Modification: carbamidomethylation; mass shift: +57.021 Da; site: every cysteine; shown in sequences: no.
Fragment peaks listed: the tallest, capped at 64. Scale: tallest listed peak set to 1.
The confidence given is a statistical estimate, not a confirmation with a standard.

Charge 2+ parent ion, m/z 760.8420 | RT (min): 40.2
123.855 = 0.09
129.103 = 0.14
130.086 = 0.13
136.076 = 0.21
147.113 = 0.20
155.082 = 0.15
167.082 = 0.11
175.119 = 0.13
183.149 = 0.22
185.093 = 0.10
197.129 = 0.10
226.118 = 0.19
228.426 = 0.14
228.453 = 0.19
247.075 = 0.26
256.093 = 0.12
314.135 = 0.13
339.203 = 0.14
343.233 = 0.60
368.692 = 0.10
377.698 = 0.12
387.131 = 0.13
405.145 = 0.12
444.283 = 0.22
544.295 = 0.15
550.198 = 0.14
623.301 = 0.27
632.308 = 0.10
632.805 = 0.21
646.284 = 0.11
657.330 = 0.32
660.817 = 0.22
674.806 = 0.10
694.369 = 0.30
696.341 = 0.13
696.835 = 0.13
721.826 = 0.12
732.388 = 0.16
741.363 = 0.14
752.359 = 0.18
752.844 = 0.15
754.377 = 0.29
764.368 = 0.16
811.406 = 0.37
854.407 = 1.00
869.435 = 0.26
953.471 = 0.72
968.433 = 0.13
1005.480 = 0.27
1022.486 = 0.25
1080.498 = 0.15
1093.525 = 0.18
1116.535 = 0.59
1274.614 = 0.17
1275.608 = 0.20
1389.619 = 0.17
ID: MDGTYVCSYTPVK
Confidence in the match: 99%
Runners-up: nothing close
Mods: only the fixed ones
Molecular formula: C66H101N15O22S2
Monoisotopic mass: 1519.6687 Da
Mass error: +0.5 ppm
From protein: Filamin B (Flnb, A0A0G2JXT8)
Residues: 700-712
Residues the ladder does not order: G3-T4, S8-Y9, P11-V12
Labelled peaks: 147.113 (y1+), 343.233 (y3+), 444.283 (y4+), 694.369 (y6+), 854.407 (y7+), 953.471 (y8+), 1116.535 (y9+), 1274.614 (y11+), 1389.619 (y12+), 247.075 (b2+), 405.145 (b4+), 129.103 (y1-H2O+), 130.086 (y1-NH3+), 387.131 (b4-H2O+), 550.198 (b5-H2O+), 197.129 (int(PV)), 136.076 (immonium Y), 1275.608 (y11+ iso1)

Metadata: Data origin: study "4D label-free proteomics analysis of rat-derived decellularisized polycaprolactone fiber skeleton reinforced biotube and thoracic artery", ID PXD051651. The sample was taken from Rattus norvegicus. enzyme=trypsin. Fragment spectra were generated by HCD and measured on Orbitrap Fusion.